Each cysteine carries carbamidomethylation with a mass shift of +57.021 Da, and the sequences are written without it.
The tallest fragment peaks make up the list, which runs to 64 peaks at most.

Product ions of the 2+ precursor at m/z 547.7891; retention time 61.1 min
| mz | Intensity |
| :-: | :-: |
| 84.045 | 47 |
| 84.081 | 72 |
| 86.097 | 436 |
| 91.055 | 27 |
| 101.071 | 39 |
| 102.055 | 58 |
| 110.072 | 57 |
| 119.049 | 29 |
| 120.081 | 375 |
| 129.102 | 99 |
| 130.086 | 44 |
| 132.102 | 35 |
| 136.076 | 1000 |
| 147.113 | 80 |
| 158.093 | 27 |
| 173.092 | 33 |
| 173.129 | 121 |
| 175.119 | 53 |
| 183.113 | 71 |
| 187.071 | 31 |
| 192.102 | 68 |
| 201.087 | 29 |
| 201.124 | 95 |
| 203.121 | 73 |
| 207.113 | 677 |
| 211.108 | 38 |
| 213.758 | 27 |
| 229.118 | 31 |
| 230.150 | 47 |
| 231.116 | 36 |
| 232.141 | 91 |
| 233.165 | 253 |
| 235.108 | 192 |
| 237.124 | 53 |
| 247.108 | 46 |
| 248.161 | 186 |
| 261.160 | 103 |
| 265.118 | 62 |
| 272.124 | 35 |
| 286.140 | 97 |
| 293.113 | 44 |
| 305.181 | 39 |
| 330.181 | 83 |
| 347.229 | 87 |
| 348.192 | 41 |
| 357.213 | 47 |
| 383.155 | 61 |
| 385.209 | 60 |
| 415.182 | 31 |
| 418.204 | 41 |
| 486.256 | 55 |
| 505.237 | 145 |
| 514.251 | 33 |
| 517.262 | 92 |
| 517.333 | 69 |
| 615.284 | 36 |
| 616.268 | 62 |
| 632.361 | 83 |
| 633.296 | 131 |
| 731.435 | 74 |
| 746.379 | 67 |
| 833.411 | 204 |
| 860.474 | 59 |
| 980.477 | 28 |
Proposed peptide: SFEVDGLVTK
Assignment confidence: 0.55
Could also be: AYEVDGLVTK (prob. 0.35)
The fragments do not clearly separate these candidates.
Observed mass: 1093.564 Da
Peak identities (best match):
  84.05 imm(E-H2O)
  84.08 imm(K-NH3)
  86.10 imm(L/I)
  102.06 imm(E)
  120.08 imm(F)
  129.10 y1-H2O
  130.09 y1-NH3
  147.11 y1
  207.11 a2
  230.15 y2-H2O
  235.11 b2
  248.16 y2
  272.12 int(VDG)
  286.14 int(DGL)
  347.23 y3
  357.21 y7-H2O 2+
  385.21 int(VDGL)
  517.33 y5
  632.36 y6
  731.44 y7
  860.47 y8

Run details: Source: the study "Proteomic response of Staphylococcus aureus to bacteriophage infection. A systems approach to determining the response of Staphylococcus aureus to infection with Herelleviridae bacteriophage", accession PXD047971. Species: Staphylococcus aureus. Sample conditions: strain: SA191REV (sequence type 239); material: cells; medium: LB. Proteolysis: trypsin. The data come from Q Exactive HF.